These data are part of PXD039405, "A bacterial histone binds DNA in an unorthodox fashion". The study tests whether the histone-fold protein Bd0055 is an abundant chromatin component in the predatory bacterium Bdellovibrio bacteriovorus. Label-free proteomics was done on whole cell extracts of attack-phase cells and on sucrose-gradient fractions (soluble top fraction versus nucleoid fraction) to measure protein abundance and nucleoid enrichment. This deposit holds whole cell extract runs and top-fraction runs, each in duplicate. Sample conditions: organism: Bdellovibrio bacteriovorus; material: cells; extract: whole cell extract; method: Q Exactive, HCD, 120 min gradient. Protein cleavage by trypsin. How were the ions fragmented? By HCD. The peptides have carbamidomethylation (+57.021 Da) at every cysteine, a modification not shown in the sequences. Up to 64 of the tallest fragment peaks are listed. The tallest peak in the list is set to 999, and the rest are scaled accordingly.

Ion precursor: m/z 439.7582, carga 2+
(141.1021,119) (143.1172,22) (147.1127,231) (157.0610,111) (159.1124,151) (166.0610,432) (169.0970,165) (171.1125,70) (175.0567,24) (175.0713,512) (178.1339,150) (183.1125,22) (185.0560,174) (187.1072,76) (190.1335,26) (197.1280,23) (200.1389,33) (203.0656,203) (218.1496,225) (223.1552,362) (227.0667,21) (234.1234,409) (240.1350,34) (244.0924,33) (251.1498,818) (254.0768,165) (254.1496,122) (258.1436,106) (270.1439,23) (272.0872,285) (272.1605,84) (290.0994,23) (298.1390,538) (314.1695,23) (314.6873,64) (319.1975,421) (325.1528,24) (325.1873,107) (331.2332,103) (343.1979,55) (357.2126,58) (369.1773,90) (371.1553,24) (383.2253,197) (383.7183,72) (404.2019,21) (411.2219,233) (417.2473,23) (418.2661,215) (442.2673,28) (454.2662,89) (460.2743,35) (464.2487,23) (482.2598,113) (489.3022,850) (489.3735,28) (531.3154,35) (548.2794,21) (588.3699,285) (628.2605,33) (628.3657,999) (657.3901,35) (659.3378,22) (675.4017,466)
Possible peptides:
* LHPAEIAK [0.99]
Molecular formula: C40H67N11O11
Theoretical neutral mass: 877.5022 Da
Precursor error: -0.3 ppm
Matched intensity: 36%
Bond coverage: 6 of 7
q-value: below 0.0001
Observed mass: 877.502 Da
Order not shown by the fragments: L1-H2
Labelled peaks: 628.37 (y6); 251.15 (b2); 298.14 (internal PAE); 223.16 (a2); 411.22 (internal PAEI); 147.11 (y1); 218.15 (y2); 482.26 (internal PAEIA); 331.23 (y3); 314.69 (y6 2+); 460.27 (y4); 531.32 (y5); 200.14 (y2-H2O); 442.27 (y4-H2O); 314.17 (internal AEI); 548.28 (b5)